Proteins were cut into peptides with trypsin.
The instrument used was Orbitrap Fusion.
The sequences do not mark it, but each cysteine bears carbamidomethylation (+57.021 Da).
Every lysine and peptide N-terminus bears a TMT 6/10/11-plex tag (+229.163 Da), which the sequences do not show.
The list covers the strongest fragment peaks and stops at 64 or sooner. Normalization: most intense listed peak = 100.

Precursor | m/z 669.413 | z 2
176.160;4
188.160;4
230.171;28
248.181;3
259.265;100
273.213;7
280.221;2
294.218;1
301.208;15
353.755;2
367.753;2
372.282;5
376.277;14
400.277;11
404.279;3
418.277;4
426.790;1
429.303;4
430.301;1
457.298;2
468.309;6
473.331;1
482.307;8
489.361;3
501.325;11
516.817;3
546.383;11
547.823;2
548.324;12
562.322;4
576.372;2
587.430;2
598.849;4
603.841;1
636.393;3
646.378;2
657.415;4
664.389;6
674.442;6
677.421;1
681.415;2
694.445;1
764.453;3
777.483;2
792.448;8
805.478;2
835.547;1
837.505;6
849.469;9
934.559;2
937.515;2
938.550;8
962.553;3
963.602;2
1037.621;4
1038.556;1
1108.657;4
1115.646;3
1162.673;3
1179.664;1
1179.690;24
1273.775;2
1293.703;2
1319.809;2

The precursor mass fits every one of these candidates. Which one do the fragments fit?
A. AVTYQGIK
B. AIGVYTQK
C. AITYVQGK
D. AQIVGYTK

Answer A: AVTYQGIK. Count the b and y ions that match: 14 for A, 4 for B, 5 for C and 4 for D.

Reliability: almost certain
Fragment ions: whole tag 230.171; a1 273.213; b1 301.208; a2 372.282; y1 376.277; b2 400.277; a3 473.331; y2 489.361; b3 501.325; y3 546.383; a4 636.393; b4-H2O 646.378; y4-NH3 657.415; b4 664.389; y4 674.442; a5 764.453; b5 792.448; y5 837.505; b6 849.469; a7 934.559; y6 938.550; b7 962.553; y7 1037.621